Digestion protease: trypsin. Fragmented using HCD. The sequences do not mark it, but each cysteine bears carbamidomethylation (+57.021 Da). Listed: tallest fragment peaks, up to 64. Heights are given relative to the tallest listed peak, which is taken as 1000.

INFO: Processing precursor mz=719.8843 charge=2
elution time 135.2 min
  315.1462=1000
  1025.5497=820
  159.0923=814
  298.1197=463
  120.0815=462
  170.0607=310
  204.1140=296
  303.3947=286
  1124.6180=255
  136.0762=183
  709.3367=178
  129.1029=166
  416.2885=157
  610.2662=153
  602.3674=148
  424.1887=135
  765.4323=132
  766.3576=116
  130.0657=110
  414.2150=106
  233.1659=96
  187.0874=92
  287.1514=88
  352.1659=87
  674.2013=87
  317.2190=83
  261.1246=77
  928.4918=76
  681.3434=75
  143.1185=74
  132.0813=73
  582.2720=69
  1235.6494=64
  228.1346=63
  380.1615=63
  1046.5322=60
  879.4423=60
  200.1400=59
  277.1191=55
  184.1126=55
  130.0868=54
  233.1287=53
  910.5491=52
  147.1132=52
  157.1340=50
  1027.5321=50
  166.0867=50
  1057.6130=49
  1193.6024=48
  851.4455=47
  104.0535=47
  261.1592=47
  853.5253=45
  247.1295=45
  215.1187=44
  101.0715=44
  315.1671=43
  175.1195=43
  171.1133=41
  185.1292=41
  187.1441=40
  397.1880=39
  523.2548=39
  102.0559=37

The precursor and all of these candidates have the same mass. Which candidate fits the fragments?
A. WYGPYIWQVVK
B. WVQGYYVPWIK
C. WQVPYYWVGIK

Option C. Compare the matched b and y ions: 1 for A, 3 for B and 10 for C.

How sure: secure
Annotated peaks:
| m/z | ion |
|---|---|
| 147.1132 | y1 +K |
| 317.2190 | y3 +GI |
| 416.2885 | y4 +V |
| 602.3674 | y5 +W |
| 765.4323 | y6 +Y |
| 928.4918 | y7 +Y |
| 1025.5497 | y8 +P |
| 1124.6180 | y9 +V |
| 315.1462 | b2 +WQ |
| 414.2150 | b3 +V |
| 129.1029 | y1-H2O |
| 130.0868 | y1-NH3 |
| 1235.6494 | y10-NH3 |
| 298.1197 | b2-NH3 |
| 397.1880 | b3-NH3 |
| 287.1514 | a2 |
| 143.1185 | internal-GI-CO |
| 171.1133 | internal-GI |
| 200.1400 | internal-QV-CO |
| 228.1346 | internal-QV |
| 233.1287 | internal-PY-CO |
| 261.1246 | internal-PY |
| 424.1887 | internal-PYY |
| 523.2548 | internal-VPYY |
| 610.2662 | internal-PYYW |
| 709.3367 | internal-PYYWV |
| 766.3576 | internal-PYYWVG |
| 101.0715 | imm(Q) |
| 136.0762 | imm(Y) |
| 159.0923 | imm(W) |